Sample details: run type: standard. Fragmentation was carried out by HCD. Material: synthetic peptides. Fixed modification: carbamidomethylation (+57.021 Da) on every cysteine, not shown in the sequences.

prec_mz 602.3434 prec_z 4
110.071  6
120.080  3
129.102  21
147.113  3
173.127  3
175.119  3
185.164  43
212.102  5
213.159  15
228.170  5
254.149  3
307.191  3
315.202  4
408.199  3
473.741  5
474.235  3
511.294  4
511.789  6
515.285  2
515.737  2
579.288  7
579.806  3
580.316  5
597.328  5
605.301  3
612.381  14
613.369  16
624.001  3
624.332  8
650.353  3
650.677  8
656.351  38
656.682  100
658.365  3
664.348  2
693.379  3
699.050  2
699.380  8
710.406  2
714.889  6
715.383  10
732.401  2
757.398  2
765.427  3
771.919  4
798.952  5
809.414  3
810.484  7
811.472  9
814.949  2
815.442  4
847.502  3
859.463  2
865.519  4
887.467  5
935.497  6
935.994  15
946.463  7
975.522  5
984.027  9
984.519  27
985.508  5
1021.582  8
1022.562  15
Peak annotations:
| m/z | ion |
|---|---|
| 175.119 | y1 |
| 612.381 | y5 |
| 810.484 | y7 |
| 1021.582 | y9 |
| 511.294 | y9++ |
| 714.889 | y13++ |
| 814.949 | y15++ |
| 935.497 | y18++ |
| 624.001 | y18+++ |
| 984.027 | y19++ |
| 656.351 | y19+++ |
| 699.050 | y20+++ |
| 213.159 | b2 |
| 865.519 | b9 |
| 798.952 | b16++ |
| 975.522 | y19-NH3++ |
| 847.502 | b9-H2O |
| 185.164 | a2 |
| 408.199 | int(NGVH) |
| 110.071 | immonium H |
Best candidate: LVVKPPGSSLNGVHPNPTPIVQR [0.99]
Modifications: none | Theoretical neutral mass: 2405.3543 Da | Precursor mass error: -4.1 ppm | Intensity explained: 34% | Backbone bonds with an ion: 11 of 22 | Observed mass: 2405.344 Da | Order not fixed by the main ion series: L1-V2, P6-S8, N11-H14, P15-N16, P17-T18, P19-Q22